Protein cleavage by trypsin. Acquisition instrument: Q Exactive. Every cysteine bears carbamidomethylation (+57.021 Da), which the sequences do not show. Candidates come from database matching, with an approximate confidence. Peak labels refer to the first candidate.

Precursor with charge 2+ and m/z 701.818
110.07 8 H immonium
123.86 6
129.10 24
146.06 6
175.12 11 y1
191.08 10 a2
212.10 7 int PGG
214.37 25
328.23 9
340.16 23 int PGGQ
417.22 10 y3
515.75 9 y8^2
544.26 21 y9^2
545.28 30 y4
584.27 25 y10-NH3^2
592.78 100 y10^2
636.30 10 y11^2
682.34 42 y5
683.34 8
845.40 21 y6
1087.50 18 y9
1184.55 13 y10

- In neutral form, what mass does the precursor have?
  1401.621 Da, the result of (m/z minus 1.00728) times 2.

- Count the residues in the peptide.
  12 residues in total.

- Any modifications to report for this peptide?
  No, nothing to report.

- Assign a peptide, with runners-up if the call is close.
  MSPGGQYHQNQR, 99%